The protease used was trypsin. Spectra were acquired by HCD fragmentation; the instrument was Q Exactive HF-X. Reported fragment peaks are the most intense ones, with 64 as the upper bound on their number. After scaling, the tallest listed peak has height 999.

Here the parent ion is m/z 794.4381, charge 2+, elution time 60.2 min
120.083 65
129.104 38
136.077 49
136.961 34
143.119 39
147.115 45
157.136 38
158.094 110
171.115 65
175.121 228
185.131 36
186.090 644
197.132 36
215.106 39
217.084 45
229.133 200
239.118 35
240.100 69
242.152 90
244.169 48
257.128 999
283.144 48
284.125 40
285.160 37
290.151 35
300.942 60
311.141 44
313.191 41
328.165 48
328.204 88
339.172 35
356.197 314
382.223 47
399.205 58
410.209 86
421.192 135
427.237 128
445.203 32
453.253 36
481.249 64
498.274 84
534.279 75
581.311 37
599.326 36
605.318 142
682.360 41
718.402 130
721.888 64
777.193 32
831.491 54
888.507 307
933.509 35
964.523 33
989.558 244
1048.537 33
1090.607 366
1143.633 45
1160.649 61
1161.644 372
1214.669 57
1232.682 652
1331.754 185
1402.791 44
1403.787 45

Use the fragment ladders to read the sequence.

The neutral mass of the precursor (m/z 794.4381, 2+) is 1586.862 Da.

y-ion series, C-terminus onward, starting at 19.018 (water plus a proton):
y1 175.121: +156.103 = R
y2 290.151: +115.030 = D
y3 421.192: +131.041 = M
y4 534.279: +113.087 = L/I
y5 605.318: +71.039 = A
y6 718.402: +113.084 = L/I
y7 831.491: +113.089 = L/I
y8 888.507: +57.016 = G
y9 989.558: +101.051 = T
y10 1090.607: +101.049 = T
y11 1161.644: +71.037 = A
y12 1232.682: +71.038 = A
y13 1331.754: +99.072 = V
y14 1402.791: +71.037 = A
Whole peptide (MH+) minus the last y ion: 185.08 = a gap (could be A + N, or G + Q, in either order)

b series from the N-terminal end, starting value H+ (1.007):
b2 186.090: +185.083 = a gap (could be A + N, or G + Q, in either order)
b3 257.128: +71.038 = A
b4 356.197: +99.069 = V
b5 427.237: +71.040 = A
b6 498.274: +71.037 = A
b7 599.326: +101.052 = T

What the steps support is [gap 185.083]AVAATTGLLALMDR; they leave the rest open. L is written for L/I.

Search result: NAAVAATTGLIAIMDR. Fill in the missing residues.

NA accounts for the 185.083 gap (calc. 185.080).
The whole peptide comes to 1586.845 Da, against 1586.862 measured.

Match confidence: very strong, 99%
Peak assignments: 175.121 [y1]; 290.151 [y2]; 421.192 [y3]; 534.279 [y4]; 605.318 [y5]; 718.402 [y6]; 831.491 [y7]; 888.507 [y8]; 989.558 [y9]; 1090.607 [y10]; 1161.644 [y11]; 1232.682 [y12]; 1331.754 [y13]; 1402.791 [y14]; 186.090 [b2]; 257.128 [b3]; 356.197 [b4]; 427.237 [b5]; 498.274 [b6]; 599.326 [b7]; 1143.633 [y11-H2O]; 1214.669 [y12-H2O]; 239.118 [b3-H2O]; 240.100 [b3-NH3]; 339.172 [b4-NH3]; 410.209 [b5-NH3]; 481.249 [b6-NH3]; 581.311 [b7-H2O]; 682.360 [b8-H2O]; 158.094 [a2]; 229.133 [a3]; 328.204 [a4]; 143.119 [internal AV-CO]; 157.136 [internal IA-CO]; 171.115 [internal AV]; 185.131 [internal IA]; 242.152 [internal AAV]; 313.191 [internal AAVA]; 1403.787 [y14 isotope]